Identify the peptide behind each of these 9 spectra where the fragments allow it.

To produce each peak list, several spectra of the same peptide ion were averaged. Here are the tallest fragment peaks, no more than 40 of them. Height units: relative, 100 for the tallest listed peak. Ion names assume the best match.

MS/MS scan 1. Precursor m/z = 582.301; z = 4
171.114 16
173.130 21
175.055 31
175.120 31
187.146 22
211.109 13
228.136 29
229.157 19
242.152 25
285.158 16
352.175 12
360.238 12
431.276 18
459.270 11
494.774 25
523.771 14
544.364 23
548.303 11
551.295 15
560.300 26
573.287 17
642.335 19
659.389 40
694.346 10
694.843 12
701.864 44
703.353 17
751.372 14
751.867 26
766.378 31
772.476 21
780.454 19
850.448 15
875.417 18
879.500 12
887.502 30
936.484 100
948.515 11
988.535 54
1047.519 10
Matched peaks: 175.120 y1; 642.335 y12 2+; 780.454 y7; 548.303 y10 2+
Possible identities:
1) NKADITGETLGMSEVNGHALIR (60%)

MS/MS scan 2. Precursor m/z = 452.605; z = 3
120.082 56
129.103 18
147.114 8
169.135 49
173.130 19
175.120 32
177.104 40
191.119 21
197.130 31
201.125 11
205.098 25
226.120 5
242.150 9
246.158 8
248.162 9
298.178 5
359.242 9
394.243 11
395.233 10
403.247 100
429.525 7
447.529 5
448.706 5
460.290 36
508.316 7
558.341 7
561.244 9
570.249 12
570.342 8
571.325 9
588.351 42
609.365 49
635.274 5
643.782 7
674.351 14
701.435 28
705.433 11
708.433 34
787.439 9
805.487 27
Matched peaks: 175.120 y1; 359.242 y3; 246.158 y2; 558.341 y5
Possible identities:
1) TKNLVELAQLAR (90%)
Elemental formula: C59H106N18O18; Theoretical neutral mass: 1354.7932 Da; Intensity explained: 7%

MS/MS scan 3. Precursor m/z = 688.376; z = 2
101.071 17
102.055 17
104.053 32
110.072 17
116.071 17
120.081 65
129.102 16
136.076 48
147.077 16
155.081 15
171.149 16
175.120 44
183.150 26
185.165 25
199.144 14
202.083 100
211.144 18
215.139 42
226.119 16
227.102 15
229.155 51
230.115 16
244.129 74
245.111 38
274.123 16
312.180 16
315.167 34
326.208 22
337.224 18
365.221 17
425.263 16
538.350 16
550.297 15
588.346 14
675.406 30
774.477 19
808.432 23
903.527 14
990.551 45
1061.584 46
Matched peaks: 202.083 b2; 1061.584 y9; 990.551 y8; 175.120 y1; 315.167 b3; 675.406 y5; 774.477 y6; 110.072 Imm-H; 102.055 Imm-E; 312.180 y2; 425.263 y3; 538.350 y4; 903.527 y7
Possible identities:
1) SNIASEVHLIHR (99%)
Elemental formula: C59H98N20O18; Theoretical neutral mass: 1374.7368 Da; Intensity explained: 37%

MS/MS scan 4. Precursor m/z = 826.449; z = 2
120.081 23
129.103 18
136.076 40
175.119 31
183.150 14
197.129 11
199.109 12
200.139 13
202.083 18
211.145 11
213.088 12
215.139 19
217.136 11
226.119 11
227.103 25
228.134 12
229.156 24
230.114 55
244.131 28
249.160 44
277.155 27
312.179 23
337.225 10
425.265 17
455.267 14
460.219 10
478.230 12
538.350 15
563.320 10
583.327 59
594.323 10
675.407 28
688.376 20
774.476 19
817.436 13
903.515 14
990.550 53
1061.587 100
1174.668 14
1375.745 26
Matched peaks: 1061.587 y9; 990.550 y8; 249.160 a2; 136.076 Imm-Y; 175.119 y1; 675.407 y5; 277.155 b2; 1375.745 y12; 312.179 y2; 688.376 y12 2+; 774.476 y6; 202.083 int. SN; 425.265 y3; 538.350 y4; 903.515 y7; 1174.668 y10; 200.139 int. NI-CO; 478.230 b4; 228.134 int. NI; 460.219 b4-H2O
Possible identities:
1) YLSNIASEVHLIHR (99%)
Elemental formula: C74H118N22O21; Theoretical neutral mass: 1650.8842 Da; Intensity explained: 58%

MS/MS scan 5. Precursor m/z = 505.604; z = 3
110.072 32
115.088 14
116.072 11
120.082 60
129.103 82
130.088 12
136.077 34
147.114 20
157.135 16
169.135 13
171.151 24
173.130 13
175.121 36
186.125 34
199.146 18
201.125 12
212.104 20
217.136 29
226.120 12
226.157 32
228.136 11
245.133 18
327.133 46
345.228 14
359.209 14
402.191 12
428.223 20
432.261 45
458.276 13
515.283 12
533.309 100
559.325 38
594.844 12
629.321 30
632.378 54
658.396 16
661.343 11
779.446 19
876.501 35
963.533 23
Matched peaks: 533.309 y5; 120.082 Imm-F; 632.378 y6; 327.133 b3; 432.261 y4; 175.121 y1; 876.501 y8; 226.157 int. PK; 217.136 int. PF-CO; 963.533 y9; 212.104 b2; 428.223 int. DPKS; 779.446 y7; 245.133 int. PF; 345.228 y3; 173.130 int. VT-CO; 594.844 y11 2+; 201.125 int. VT
Possible identities:
1) PNDPKSPFVTSGIR (99%)
Elemental formula: C67H107N19O21; Theoretical neutral mass: 1513.7889 Da; Intensity explained: 55%

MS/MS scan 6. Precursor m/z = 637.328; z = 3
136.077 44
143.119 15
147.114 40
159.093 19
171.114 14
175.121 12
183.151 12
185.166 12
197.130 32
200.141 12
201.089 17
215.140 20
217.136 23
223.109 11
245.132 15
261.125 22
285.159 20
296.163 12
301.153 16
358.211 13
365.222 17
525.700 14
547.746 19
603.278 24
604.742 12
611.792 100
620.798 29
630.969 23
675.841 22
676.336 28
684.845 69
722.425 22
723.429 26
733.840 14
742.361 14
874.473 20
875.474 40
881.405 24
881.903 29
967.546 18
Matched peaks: 143.119 a2; 171.114 b2; 175.121 y1
Possible identities:
1) IGASATDALSDQMLITFR (60%)

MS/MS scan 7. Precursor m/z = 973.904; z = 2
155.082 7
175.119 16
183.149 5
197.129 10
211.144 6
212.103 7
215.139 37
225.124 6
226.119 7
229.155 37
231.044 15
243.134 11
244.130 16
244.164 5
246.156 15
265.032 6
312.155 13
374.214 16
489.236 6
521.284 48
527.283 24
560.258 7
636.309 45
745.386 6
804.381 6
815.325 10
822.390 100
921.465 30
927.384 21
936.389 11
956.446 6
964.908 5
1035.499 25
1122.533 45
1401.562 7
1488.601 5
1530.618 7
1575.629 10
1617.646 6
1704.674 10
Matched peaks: 822.390 y6; 521.284 y4; 636.309 y5; 1122.533 y9; 215.139 a2; 921.465 y7; 1035.499 y8; 374.214 y3; 175.119 y1; 246.156 y2; 312.155 b3-H2O; 243.134 b2; 1704.674 y12; 1530.618 y10; 1617.646 y11; 804.381 y6-H2O; 225.124 b2-H2O; 964.908 p-H2O 2+
Possible identities:
1) EISSC(gsh)SNVWDFQAR (99%)
Elemental formula: C80H119N23O30S2; Theoretical neutral mass: 1945.7935 Da; Intensity explained: 65%

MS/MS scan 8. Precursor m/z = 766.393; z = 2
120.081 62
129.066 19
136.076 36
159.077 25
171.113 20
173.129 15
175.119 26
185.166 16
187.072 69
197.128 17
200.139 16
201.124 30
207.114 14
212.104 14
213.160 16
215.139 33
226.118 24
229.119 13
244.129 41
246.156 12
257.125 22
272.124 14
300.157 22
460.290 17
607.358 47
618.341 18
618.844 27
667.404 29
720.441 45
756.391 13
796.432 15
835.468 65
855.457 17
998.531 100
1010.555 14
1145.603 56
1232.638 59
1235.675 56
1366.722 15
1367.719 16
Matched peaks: 998.531 y8; 187.072 b2; 835.468 y7; 120.081 Imm-F; 1232.638 y10; 1145.603 y9; 607.358 y5; 720.441 y6; 136.076 Imm-Y; 215.139 int. TL; 201.124 int. LS; 175.119 y1; 159.077 a2; 300.157 b3; 460.290 y4; 197.128 int. TL-H2O; 173.129 int. LS-CO; 229.119 int. DI; 246.156 y2
Possible identities:
1) GELSFYDIFTLAR (99%)
Elemental formula: C72H106N16O21; Theoretical neutral mass: 1530.7718 Da; Intensity explained: 63%

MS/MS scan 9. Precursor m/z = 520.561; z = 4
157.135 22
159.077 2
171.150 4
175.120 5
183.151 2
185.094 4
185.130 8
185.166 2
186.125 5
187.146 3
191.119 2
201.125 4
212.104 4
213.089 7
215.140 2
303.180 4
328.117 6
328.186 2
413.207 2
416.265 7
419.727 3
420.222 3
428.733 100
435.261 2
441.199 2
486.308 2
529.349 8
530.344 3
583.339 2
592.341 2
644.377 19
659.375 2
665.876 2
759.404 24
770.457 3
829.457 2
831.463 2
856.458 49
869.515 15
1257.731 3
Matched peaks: 171.150 a2; 770.457 y14 2+; 1257.731 y11; 486.308 y4; 328.186 b3
Possible identities:
1) VVEVIPGKPYVGLELPNKK (60%)

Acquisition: Source organism: Escherichia coli. Precursors were fragmented using HCD.